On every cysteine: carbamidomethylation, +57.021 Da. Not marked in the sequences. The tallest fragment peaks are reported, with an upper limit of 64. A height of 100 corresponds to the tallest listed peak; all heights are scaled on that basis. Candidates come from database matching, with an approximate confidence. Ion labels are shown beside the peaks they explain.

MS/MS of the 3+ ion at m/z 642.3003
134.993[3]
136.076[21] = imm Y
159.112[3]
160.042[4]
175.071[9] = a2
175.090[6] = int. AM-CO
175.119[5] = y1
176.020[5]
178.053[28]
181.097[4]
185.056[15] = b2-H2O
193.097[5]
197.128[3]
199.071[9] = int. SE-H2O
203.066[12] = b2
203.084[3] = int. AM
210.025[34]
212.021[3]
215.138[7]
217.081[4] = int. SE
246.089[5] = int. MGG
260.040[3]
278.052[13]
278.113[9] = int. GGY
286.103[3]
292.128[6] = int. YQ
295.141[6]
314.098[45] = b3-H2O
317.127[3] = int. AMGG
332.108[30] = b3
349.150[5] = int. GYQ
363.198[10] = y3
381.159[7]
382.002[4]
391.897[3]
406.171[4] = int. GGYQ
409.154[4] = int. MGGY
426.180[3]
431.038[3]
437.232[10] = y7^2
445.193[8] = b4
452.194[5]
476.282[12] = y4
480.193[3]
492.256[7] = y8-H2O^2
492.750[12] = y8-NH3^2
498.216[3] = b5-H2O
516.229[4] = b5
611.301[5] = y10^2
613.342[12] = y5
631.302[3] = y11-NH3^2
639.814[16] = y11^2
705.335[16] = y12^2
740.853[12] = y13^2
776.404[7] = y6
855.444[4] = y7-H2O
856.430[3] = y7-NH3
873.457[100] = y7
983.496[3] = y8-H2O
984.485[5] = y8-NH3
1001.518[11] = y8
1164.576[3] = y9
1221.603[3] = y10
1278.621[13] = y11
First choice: DSEIAMGGYQPYHLSTR (0.99)
Modifications: none | Elemental formula: C83H125N23O28S | Monoisotopic mass: 1923.8785 Da | Matched intensity: 76% | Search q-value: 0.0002

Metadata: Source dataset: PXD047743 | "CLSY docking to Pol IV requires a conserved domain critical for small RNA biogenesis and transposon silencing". The sample originates from Arabidopsis thaliana. Sample details: material: flowers, immunoprecipitated. Digestion enzyme: trypsin. Data acquired on Q Exactive.